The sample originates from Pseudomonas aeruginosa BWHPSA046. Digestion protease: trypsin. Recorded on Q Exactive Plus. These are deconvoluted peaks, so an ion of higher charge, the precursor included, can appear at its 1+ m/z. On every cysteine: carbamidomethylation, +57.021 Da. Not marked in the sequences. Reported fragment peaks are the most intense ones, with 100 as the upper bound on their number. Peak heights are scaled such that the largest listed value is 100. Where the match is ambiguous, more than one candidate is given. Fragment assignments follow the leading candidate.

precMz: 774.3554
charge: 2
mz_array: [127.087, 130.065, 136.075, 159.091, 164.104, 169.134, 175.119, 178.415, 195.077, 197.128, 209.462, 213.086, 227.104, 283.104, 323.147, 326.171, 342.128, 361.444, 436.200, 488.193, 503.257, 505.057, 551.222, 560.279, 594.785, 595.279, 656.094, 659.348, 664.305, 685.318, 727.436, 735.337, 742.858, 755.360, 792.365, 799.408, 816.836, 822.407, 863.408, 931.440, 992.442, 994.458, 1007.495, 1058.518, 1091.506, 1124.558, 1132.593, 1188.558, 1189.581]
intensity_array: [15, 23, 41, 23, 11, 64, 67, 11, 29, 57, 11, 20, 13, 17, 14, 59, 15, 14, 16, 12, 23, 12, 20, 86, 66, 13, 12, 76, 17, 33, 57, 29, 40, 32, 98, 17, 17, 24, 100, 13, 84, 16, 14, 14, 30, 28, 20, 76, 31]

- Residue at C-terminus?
  Arginine, R.

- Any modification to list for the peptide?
  Yes. On the peptide: oxidation on M12.

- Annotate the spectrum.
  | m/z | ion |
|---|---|
| 175.119 | y1 |
| 213.086 | b2-H2O |
| 326.171 | int. EPV |
| 342.128 | b3-H2O |
| 436.200 | y3 |
| 551.222 | y4 |
| 594.785 | y11++ |
| 664.305 | y5 |
| 735.337 | y6 |
| 792.365 | y7 |
| 863.408 | y8 |
| 992.442 | y9 |
| 1091.506 | y10 |
| 1124.558 | y11-CH4SO |
| 1188.558 | y11 |

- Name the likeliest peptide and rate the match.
  ETEPVEAGALDM[+15.9949]NR, 99%